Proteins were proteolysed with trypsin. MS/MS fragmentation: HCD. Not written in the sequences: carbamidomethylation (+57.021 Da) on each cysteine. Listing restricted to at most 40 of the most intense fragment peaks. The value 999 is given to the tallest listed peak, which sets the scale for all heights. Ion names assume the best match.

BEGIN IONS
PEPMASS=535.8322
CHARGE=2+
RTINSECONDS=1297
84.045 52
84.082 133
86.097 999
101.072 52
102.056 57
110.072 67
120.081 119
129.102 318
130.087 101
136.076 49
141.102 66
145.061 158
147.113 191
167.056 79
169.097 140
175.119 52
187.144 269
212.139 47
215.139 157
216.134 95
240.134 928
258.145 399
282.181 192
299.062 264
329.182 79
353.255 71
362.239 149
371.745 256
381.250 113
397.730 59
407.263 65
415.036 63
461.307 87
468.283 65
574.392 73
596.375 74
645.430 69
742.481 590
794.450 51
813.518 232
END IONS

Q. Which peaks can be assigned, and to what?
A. y1 = 147.113; y3 = 362.239; y4 = 461.307; y5 = 574.392; y6 = 645.430; y7 = 742.481; y7++ = 371.745; y8 = 813.518; y8++ = 407.263; b1 = 145.061; b2 = 258.145; b3 = 329.182; y1-H2O = 129.102; y1-NH3 = 130.087; b2-H2O = 240.134; internal AP-CO = 141.102; internal AP = 169.097; internal SK = 216.134; internal IAP = 282.181; internal PALV = 381.250; internal PALVS = 468.283; internal PALVSK = 596.375; K-NH3 immonium = 84.082; L/I immonium = 86.097

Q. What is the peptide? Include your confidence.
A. {"[+43.0058]-TIAPALVSKK": "99%"}